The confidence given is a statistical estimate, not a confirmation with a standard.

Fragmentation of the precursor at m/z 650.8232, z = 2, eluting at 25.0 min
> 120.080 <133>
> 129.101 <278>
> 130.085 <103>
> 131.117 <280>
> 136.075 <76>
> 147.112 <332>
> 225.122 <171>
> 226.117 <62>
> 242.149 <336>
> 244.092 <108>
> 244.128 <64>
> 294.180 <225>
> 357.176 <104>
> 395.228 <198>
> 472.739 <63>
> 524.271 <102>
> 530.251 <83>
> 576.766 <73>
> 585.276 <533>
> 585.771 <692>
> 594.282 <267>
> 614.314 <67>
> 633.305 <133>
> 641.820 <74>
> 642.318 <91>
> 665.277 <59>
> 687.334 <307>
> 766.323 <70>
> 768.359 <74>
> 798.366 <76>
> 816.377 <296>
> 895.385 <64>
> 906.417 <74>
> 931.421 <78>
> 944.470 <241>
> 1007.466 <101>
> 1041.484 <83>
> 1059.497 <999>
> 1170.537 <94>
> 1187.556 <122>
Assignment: IQDKEYETFK, probability 99%
Formula: C59H89N13O20
Theoretical neutral mass: 1299.6347 Da
Backbone bonds with an ion: 9 of 9
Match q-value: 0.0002
Order taken from the database: none
Assigned peaks: {"120.080": "imm. F", "129.101": "y1-H2O", "130.085": "y1-NH3", "136.075": "imm. Y", "147.112": "y1", "225.122": "b2-NH3", "242.149": "b2", "244.092": "QD internal", "244.128": "DK internal", "294.180": "y2", "357.176": "b3", "395.228": "y3", "472.739": "y7++", "524.271": "y4", "530.251": "y8++", "585.276": "y9-H2O++", "585.771": "y9-NH3++", "594.282": "y9++", "614.314": "b5", "641.820": "p-H2O++", "642.318": "p-H2O++ isotope", "687.334": "y5", "798.366": "y6-H2O", "816.377": "y6", "906.417": "b7", "944.470": "y7", "1007.466": "b8", "1041.484": "y8-H2O", "1059.497": "y8", "1170.537": "y9-NH3", "1187.556": "y9"}

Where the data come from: The analysed material came from Prevotella intermedia ATCC 25611 = DSM 20706. Experimental condition: strain: ATCC 25611; medium: brain-heart infusion and tryptic soy broth with hemin, vitamin K and cysteine; time: 24 h growth. The proteins had been digested by trypsin. The spectra come from Orbitrap Fusion Lumos, and fragmentation was by HCD.